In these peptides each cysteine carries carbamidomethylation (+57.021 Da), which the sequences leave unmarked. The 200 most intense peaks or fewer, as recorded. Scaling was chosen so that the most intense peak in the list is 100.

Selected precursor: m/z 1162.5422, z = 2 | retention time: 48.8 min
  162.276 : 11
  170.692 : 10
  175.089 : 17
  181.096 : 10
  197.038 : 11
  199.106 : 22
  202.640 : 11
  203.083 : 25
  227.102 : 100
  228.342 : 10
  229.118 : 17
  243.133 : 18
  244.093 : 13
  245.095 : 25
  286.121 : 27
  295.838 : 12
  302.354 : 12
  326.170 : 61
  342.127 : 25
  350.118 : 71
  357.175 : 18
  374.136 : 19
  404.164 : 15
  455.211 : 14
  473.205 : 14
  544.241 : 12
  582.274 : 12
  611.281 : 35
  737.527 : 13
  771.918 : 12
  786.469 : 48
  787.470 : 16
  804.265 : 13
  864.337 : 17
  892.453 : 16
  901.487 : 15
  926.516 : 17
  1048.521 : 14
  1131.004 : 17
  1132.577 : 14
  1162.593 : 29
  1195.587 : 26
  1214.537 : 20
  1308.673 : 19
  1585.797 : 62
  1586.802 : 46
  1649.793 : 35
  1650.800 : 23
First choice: MAM(+15.99)PEVPEDIFM(+15.99)DGLNELLK
ID confidence: probable
Formula: C101H162N22O34S3
Calculated monoisotopic mass: 2323.0786 Da
Precursor error: -3.8 ppm
Explained intensity: 56%
Bonds covered: 8 of 19
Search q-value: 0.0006
Source protein: Branched-chain-amino-acid aminotransferase (Fjoh_4770, A5FAK5)
Stretches of unproven order: M1-A2, P4-V6, P7-D9, G14-K20
Ion assignments:
175.089 a2
203.083 b2
286.121 b3-CH4SO
326.170 int. PEV
342.127 int. PED
350.118 b3
357.175 int. LNE
374.136 int. M(+15.99)PE
455.211 int. EVPE
473.205 int. M(+15.99)PEV
611.281 b6-CH4SO
786.469 y7
787.470 y7 13C
901.487 y8
1048.521 y9
1195.587 y10
1308.673 y11
1585.797 y14-CH4SO
1586.802 y14-CH4SO 13C
1649.793 y14
1650.800 y14 13C

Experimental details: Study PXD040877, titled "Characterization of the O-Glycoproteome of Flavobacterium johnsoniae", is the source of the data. Taxonomy: Flavobacterium johnsoniae UW101. Digestion was done with trypsin. The instrument was Orbitrap Fusion Lumos.